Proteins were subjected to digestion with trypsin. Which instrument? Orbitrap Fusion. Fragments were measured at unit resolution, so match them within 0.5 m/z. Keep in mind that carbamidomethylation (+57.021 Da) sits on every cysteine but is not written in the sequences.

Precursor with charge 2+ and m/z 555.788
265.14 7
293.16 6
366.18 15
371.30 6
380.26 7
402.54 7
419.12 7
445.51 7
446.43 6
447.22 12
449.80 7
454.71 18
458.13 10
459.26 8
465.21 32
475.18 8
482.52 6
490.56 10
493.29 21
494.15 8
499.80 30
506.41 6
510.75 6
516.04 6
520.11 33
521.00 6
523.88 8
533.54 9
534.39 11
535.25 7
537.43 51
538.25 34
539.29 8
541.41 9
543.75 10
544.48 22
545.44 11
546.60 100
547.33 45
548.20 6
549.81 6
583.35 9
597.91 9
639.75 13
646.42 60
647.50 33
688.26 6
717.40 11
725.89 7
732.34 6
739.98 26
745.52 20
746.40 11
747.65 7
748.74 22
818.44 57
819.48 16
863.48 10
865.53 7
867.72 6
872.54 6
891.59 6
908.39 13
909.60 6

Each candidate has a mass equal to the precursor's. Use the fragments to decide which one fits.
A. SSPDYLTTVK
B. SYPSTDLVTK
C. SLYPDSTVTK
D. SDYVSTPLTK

D fits best. Matched b and y ion counts: 2 for A, 1 for B, 3 for C and 8 for D.

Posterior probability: 99%
Annotation: y6 646.42, y7 745.52, y8^2 454.71, b3 366.18, b4 465.21, b8 863.48, y5-H2O 541.41, y8-NH3 891.59, b4-H2O 447.22, b7-H2O 732.34, precursor-H2O^2 546.60, y6 isotope 647.50, y7 isotope 746.40